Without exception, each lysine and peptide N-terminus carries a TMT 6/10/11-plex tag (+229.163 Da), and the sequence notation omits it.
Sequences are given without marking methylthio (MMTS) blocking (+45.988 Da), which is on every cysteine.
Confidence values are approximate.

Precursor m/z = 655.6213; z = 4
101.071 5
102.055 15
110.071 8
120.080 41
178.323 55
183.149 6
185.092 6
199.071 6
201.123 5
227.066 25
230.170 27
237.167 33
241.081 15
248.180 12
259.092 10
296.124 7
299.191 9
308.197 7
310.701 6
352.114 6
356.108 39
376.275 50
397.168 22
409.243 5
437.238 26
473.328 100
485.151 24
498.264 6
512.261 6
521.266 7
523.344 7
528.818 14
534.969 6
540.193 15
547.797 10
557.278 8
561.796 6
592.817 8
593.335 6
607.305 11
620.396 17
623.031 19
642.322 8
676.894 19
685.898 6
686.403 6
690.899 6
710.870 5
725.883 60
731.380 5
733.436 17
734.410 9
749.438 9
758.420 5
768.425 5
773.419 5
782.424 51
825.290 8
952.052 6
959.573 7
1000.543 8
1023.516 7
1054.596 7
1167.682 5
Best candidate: S[+79.9663]PILEEKDIPPLEFPK (prob. 0.99)
Modifications: phosphorylation on S1
Chemical formula: C111[13C]12H199N21[15N]3O35P
Intensity explained: 59%
Precursor neutral mass: 2618.456 Da
Fragment matches: 102.055 -> E immonium | 120.080 -> F immonium | 230.170 -> whole tag | 237.167 -> y2++ | 241.081 -> int. EE-H2O | 259.092 -> int. EE | 308.197 -> int. IPP | 310.701 -> y3++ | 376.275 -> y1 | 397.168 -> b1 | 437.238 -> int. PPLE | 473.328 -> y2 | 528.818 -> y7++ | 607.305 -> b3 | 620.396 -> y3 | 676.894 -> b8-H3PO4++ | 725.883 -> b8++ | 731.380 -> int. EEKD | 733.436 -> b9-H3PO4++ | 749.438 -> y4 | 773.419 -> b9-H2O++ | 782.424 -> b9++ | 959.573 -> y6 | 1000.543 -> b13++

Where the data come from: Taxonomy: Mus musculus. Recorded for this sample: strain: C57BL/6J; material: quadriceps muscle; extract: TiO2 phosphopeptide enrichment (acetyl-lysine flow-through); sex: female; mixed groups: young, aged, aged + Corylin, pooled reference. Cleavage enzyme: trypsin. The instrument used was Orbitrap Fusion Lumos.